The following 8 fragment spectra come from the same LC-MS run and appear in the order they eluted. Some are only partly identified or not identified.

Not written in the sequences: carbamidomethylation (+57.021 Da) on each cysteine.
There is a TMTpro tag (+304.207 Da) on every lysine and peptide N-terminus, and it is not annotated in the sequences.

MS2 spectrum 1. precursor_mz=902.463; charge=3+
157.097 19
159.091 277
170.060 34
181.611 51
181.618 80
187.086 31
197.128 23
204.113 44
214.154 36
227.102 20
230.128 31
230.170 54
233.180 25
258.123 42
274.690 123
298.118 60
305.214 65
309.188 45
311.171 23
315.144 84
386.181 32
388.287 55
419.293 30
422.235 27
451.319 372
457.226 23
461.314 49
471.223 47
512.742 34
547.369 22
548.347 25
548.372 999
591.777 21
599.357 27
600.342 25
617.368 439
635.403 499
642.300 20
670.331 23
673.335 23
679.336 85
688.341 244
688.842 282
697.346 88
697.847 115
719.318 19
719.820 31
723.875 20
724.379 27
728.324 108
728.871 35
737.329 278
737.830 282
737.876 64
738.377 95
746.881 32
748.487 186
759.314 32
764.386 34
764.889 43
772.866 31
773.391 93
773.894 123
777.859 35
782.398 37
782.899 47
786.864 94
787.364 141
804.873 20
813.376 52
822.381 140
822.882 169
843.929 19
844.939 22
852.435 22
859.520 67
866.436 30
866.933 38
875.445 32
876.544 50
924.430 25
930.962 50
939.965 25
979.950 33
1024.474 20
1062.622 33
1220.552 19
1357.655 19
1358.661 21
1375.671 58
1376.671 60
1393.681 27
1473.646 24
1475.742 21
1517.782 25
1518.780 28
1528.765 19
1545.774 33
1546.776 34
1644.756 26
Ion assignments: 159.091: W immonium, 227.102: int PE, 230.128: int AW-CO, 258.123: int AW, 274.690: y2^2, 305.214: cleaved tag, 309.188: b3-H3PO4^2, 315.144: int WQ, 386.181: int AWQ, 422.235: b5-H3PO4^2, 451.319: y1, 461.314: b1, 471.223: b5^2, 512.742: b6-H2O^2, 548.347: b2, 548.372: y2, 591.777: b8-H2O^2, 617.368: b3-H3PO4, 635.403: y3, 642.300: b9-H2O^2, 688.341: b11-H3PO4^2, 688.842: b11-H3PO4^2 M+1, 728.324: b11-H2O^2, 737.329: b11^2, 737.830: b11^2 M+1, 737.876: b12-H3PO4^2, 738.377: b12-H3PO4^2 M+1, 748.487: y4, 773.391: b13-H3PO4^2, 773.894: b13-H3PO4^2 M+1, 777.859: b12-H2O^2, 786.864: b12^2, 787.364: b12^2 M+1, 813.376: b13-H2O^2, 822.381: b13^2, 822.882: b13^2 M+1, 859.520: y5-NH3, 866.436: b14-H3PO4^2, 866.933: b14-H3PO4^2 M+1, 876.544: y5, 1024.474: b6-H2O, 1062.622: y6, 1375.671: b11-H3PO4, 1376.671: b11-H3PO4 M+1, 1473.646: b11, 1545.774: b13-H3PO4, 1546.776: b13-H3PO4 M+1
Rank 1: RSS(ph)PETGTTGDVAWQISPK (98%)
Source protein: Protein prune homolog 2 (PRUNE2, Q8WUY3)
Organism: Homo sapiens
Neutral mass: 2704.367 Da
Order not shown by the fragments: S3-E5, T6-D11

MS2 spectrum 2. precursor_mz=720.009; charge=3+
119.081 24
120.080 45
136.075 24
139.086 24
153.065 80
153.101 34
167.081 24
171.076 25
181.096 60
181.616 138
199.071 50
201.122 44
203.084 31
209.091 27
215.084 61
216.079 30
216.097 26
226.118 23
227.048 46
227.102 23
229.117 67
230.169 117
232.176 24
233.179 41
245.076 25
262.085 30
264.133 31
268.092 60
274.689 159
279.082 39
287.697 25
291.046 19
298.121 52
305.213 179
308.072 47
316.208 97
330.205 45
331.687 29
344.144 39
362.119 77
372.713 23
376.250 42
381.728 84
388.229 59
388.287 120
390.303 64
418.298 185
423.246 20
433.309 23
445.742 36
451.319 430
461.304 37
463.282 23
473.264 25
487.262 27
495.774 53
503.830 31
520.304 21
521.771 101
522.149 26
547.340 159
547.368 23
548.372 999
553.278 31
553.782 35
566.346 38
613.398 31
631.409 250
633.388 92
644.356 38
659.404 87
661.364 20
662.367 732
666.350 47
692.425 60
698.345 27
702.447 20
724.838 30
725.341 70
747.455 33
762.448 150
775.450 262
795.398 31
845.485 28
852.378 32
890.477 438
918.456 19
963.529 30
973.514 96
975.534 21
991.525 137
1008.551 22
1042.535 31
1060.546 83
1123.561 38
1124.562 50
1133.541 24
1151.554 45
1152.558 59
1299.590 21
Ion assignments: 201.122: int DL-CO, 229.117: int DL, 245.076: int ED, 262.085: int TC, 274.689: y2^2, 279.082: int M(ox)M, 305.213: cleaved tag, 308.072: int CM(ox), 316.208: y3-H3PO4^2, 344.144: int DLD, 381.728: y4-H3PO4^2, 390.303: a1, 418.298: b1, 433.309: y1-H2O, 451.319: y1, 547.340: b2, 548.372: y2, 631.409: y3-H3PO4, 644.356: b3-H2O, 662.367: b3, 747.455: a4, 762.448: y4-H3PO4, 775.450: b4, 890.477: b5, 963.529: a6, 973.514: b6-H2O, 991.525: b6, 1123.561: a7, 1124.562: a7 M+1, 1133.541: b7-H2O, 1151.554: b7, 1152.558: b7 M+1
Rank 1: LEDLDTCM(ox)MT(ph)PK (98%)
Source protein: F-actin-uncapping protein LRRC16A (CARMIL1, Q5VZK9)
Organism: Homo sapiens
Neutral mass: 2157.005 Da
Order not shown by the fragments: M8-T10

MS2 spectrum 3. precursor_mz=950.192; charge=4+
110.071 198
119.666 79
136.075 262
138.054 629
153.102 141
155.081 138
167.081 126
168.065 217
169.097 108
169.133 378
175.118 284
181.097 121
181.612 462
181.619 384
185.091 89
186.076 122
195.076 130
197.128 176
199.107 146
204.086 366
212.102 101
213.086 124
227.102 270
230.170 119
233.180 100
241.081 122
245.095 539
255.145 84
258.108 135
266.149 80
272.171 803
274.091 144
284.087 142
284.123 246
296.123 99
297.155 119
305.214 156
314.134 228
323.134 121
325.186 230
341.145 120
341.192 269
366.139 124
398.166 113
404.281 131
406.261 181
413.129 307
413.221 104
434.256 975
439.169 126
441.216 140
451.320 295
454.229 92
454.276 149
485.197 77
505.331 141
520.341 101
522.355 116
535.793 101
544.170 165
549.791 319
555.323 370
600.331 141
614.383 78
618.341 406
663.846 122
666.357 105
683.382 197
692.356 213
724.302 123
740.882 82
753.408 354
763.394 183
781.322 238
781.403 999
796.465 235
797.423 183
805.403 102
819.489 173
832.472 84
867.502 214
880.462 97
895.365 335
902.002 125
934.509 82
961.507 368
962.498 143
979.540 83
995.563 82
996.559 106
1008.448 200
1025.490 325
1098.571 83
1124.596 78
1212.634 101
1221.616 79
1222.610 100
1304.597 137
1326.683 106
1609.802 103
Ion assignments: 136.075: Y immonium, 175.118: y1, 255.145: y2-NH3, 272.171: y2, 284.123: int PGE, 296.123: int PES-H2O, 297.155: int QAP, 305.214: cleaved tag, 314.134: int PES, 325.186: int PVQ, 341.192: y3-H3PO4, 398.166: int PGEN, 406.261: a1, 434.256: b1, 439.169: y3, 441.216: int PM(ox)PV, 454.229: int PVQE, 454.276: y4-H3PO4, 485.197: int PGENS, 555.323: y5-H3PO4, 600.331: b3-H2O, 618.341: b3, 683.382: y6-H3PO4, 753.408: a4, 763.394: b4-H2O, 781.403: b4, 796.465: y7-H3PO4, 867.502: y8-H3PO4, 995.563: y9-H3PO4, 1025.490: b6, 1124.596: y10-H3PO4, 1221.616: b8, 1222.610: b8 M+1
Rank 1: EPSYPM(ox)PVQETQAPESPGENSEQALQTLS(ph)PR (99%)
Source protein: Mitochondrial antiviral-signaling protein (MAVS, Q7Z434)
Organism: Homo sapiens
Neutral mass: 3796.739 Da
Order not shown by the fragments: P2-S3, P5-M6, P7-V8, Q9-L28

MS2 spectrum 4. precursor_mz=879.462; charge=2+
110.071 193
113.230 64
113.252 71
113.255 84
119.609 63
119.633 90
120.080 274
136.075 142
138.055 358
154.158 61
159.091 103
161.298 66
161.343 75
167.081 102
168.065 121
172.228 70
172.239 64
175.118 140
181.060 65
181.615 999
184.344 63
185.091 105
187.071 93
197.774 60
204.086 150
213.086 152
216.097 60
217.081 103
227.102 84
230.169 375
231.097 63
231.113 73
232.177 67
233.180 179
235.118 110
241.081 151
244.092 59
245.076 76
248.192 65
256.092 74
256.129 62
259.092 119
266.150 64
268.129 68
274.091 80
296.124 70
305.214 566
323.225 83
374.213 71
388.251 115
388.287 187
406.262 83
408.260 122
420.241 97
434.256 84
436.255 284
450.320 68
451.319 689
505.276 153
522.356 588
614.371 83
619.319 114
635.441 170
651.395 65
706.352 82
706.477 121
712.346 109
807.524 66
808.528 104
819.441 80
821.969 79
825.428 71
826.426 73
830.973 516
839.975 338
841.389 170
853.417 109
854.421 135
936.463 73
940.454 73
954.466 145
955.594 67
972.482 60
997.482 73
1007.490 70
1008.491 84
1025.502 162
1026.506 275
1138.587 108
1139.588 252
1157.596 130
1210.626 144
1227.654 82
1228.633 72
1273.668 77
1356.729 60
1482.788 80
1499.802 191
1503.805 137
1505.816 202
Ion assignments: 120.080: F immonium, 305.214: cleaved tag, 408.260: a1, 436.255: b1, 451.319: y1, 505.276: b2-H3PO4, 522.356: y2, 619.319: b3-H3PO4, 635.441: y3, 706.352: b4-H3PO4, 706.477: y4, 807.524: y5, 853.417: b5-H3PO4, 954.466: b6-H3PO4, 1025.502: b7-H3PO4, 1138.587: b8-H3PO4
Rank 1: MS(ph)NSFTAIAK (85%) / MSNS(ph)FTAIAK (10%)
Source protein: Ventricular zone-expressed PH domain-containing protein homolog 1 (VEPH1, Q14D04)
Organism: Homo sapiens
Neutral mass: 1756.909 Da
Order not shown by the fragments: S2-F5

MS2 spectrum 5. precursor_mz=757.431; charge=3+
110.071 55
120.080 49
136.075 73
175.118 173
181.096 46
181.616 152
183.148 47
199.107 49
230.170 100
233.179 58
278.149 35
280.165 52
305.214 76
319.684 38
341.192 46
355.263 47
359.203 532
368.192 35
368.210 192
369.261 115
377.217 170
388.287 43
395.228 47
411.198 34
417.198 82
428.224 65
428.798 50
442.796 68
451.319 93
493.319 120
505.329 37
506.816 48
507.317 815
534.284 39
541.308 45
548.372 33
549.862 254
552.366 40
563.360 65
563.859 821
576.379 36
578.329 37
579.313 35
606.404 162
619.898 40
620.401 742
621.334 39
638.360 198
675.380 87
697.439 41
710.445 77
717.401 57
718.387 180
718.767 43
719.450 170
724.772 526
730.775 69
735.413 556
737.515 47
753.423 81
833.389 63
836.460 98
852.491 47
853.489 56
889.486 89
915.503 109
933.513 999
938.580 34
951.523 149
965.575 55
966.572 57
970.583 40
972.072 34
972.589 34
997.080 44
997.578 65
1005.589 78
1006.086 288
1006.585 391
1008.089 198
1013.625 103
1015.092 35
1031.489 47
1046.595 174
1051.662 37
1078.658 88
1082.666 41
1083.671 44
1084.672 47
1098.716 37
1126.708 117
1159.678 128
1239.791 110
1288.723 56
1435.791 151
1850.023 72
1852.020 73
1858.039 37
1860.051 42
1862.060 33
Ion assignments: 120.080: F immonium, 175.118: y1, 181.096: int PT-H2O, 199.107: int PT, 305.214: cleaved tag, 319.684: y6-H3PO4^2, 341.192: y3-H2O, 359.203: y3, 368.210: y7-H3PO4^2, 369.261: b1^2, 417.198: y7^2, 428.224: y4-H3PO4, 442.796: b2^2, 507.317: b3^2, 541.308: y5-H3PO4, 563.859: b4^2, 620.401: b5^2, 638.360: y6-H3PO4, 710.445: b7-H2O^2, 719.450: b7^2, 724.772: parent-H3PO4^3, 735.413: y7-H3PO4, 737.515: b1, 833.389: y7, 836.460: y8-H3PO4, 933.513: y9-H3PO4, 1013.625: b3, 1031.489: y9, 1046.595: y10-H3PO4, 1098.716: a4, 1126.708: b4, 1159.678: y11-H3PO4, 1239.791: b5, 1288.723: y12-H3PO4, 1435.791: y13-H3PO4
Rank 1: KFELLPTPPLS(ph)PSR (99%)
Neutral mass: 2269.271 Da
Order not shown by the fragments: P6-T7, P8-S11, P12-S13

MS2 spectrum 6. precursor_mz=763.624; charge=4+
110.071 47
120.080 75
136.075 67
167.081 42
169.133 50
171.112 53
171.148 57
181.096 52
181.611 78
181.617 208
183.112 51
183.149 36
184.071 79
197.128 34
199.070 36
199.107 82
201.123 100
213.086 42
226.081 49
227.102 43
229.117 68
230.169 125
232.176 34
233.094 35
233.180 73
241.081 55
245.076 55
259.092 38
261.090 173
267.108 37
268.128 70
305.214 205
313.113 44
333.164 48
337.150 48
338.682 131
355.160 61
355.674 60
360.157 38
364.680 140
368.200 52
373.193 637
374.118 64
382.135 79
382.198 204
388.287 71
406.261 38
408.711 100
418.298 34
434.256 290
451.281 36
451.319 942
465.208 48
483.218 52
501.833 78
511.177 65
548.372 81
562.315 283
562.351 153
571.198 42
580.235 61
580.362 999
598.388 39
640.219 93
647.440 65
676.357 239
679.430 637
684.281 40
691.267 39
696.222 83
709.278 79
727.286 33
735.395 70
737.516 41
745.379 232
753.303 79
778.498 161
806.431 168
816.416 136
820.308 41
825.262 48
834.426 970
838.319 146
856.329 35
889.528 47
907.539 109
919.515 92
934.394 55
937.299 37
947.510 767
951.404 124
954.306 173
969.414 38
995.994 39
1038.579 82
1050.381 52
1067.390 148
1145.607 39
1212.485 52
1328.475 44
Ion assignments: 171.112: int PT-CO, 181.096: int PT-H2O, 199.107: int PT, 201.123: int EV-CO, 229.117: int EV, 233.094: int ME-CO, 241.081: int EE-H2O, 245.076: int DE, 259.092: int EE, 261.090: int ME, 305.214: cleaved tag, 360.157: int MEV, 374.118: int DEE, 406.261: a1, 434.256: b1, 451.319: y1, 562.315: b2, 562.351: y2-H2O, 580.362: y2, 676.357: b3, 679.430: y3, 696.222: int PTS(ph)SQD, 745.379: b4-H2O, 778.498: y4, 806.431: a5, 816.416: b5-H2O, 834.426: b5, 889.528: y5-H2O, 907.539: y5, 919.515: a6, 947.510: b6, 1038.579: y6, 1145.607: b8
Rank 1: EQNSALPTS(ph)SQDEELMEVVEK (50%) / EQNSALPTSS(ph)QDEELMEVVEK (45%)
Source protein: Serine/arginine repetitive matrix protein 2 (SRRM2, Q9UQ35)
Organism: Homo sapiens
Neutral mass: 3050.467 Da

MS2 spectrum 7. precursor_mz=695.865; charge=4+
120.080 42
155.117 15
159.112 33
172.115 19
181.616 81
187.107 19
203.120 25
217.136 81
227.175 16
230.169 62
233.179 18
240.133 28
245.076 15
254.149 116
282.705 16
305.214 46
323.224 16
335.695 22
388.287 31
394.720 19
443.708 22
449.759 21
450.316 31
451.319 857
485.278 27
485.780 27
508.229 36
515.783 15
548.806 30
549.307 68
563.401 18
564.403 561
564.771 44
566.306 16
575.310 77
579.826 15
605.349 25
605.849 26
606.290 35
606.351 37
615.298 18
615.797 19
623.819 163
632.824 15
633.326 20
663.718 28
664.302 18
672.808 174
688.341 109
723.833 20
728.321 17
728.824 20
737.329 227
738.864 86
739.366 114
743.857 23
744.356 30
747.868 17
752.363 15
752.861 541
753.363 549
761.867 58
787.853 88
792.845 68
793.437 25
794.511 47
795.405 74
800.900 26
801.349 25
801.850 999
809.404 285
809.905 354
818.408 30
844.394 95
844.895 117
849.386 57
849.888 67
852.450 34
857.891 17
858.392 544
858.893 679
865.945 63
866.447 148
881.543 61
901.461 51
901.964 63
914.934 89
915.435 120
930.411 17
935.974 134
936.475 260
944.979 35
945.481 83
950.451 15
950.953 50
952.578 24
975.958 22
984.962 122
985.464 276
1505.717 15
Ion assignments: 159.112: int SV-CO, 187.107: int SV, 227.175: int IL, 245.076: int DE, 282.705: y2^2, 305.214: cleaved tag, 394.720: b5-H3PO4^2, 443.708: b5^2, 451.319: y1, 508.229: b6^2, 515.783: b7-H3PO4^2, 564.403: y2, 564.771: b7^2, 566.306: b8-H3PO4^2, 575.310: b3-H3PO4, 606.290: b8-H2O^2, 615.298: b8^2, 615.797: b8^2 M+1, 623.819: b9-H3PO4^2, 672.808: b9^2, 688.341: b10-H3PO4^2, 728.321: b10-H2O^2, 728.824: b10-H2O^2 M+1, 737.329: b10^2, 752.861: b11-H3PO4^2, 753.363: b11-H3PO4^2 M+1, 792.845: b11-H2O^2, 794.511: y4, 801.850: b11^2, 809.404: b12-H3PO4^2, 809.905: b12-H3PO4^2 M+1, 849.386: b12-H2O^2, 849.888: b12-H2O^2 M+1, 858.392: b12^2, 858.893: b12^2 M+1, 865.945: b13-H3PO4^2, 881.543: y5, 901.461: b14-H3PO4^2, 901.964: b14-H3PO4^2 M+1, 914.934: b13^2, 915.435: b13^2 M+1, 944.979: b15-H3PO4^2, 950.451: b14^2, 952.578: y6, 984.962: b15-H2O^2, 985.464: b15-NH3^2
Rank 1: S(ph)NSGRELTDEEILASVMIK (70%) / SNS(ph)GRELTDEEILASVMIK (30%)
Source protein: WD repeat-containing protein 44 (WDR44, Q5JSH3)
Organism: Homo sapiens
Neutral mass: 2779.431 Da

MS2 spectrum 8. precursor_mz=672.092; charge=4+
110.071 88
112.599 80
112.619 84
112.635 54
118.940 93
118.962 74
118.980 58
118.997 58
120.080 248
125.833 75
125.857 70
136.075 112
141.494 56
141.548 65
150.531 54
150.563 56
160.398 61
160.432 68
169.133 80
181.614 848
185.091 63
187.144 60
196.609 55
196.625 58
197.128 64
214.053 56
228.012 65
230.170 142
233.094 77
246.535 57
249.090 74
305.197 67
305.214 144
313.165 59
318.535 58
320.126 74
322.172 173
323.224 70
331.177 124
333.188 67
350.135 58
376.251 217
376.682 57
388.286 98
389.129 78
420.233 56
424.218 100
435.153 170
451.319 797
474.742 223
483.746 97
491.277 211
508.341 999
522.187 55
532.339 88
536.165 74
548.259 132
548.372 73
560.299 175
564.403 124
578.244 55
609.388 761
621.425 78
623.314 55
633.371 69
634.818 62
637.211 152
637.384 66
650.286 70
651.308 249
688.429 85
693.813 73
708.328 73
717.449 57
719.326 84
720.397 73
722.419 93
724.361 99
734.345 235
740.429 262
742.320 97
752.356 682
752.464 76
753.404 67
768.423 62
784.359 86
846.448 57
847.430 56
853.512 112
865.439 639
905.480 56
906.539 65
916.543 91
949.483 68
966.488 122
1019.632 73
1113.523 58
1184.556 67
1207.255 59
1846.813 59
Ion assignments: 120.080: F immonium, 233.094: int MT, 249.090: int TM(ox), 305.197: y3^2, 305.214: cleaved tag, 320.126: int TM(ox)A, 350.135: int SDF, 376.251: b1, 389.129: int ADSD, 435.153: int TM(ox)AD, 451.319: y1, 491.277: b2, 508.341: y2, 609.388: y3, 623.314: a3, 651.308: b3, 722.419: y4-H2O, 724.361: a4, 734.345: b4-H2O, 740.429: y4, 752.356: b4, 847.430: b5-H2O, 853.512: y5, 865.439: b5, 906.539: y6-H2O, 966.488: b6, 1019.632: y7-H2O, 1113.523: b7, 1184.556: b8
Rank 1: ADCTITM(ox)ADSDFLALMTGK (99%)
Source protein: Sterol carrier protein 2 (SCP2, P22307)
Organism: Homo sapiens
Neutral mass: 2684.339 Da
Order not shown by the fragments: D9-A14

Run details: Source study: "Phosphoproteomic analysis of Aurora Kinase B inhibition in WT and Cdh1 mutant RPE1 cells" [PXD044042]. Taxonomy: Homo sapiens. Urea lysis, reduction/alkylation, LysC/trypsin digestion, TMT16 labelling, pooling, Fe-NTA phosphopeptide enrichment, StageTip desalting; hrMS2 on Orbitrap Eclipse (flow-through fractionated by basic reverse phase for RTS-SPS-MS3). Digestion enzyme: trypsin. Acquisition: HCD on Orbitrap Eclipse.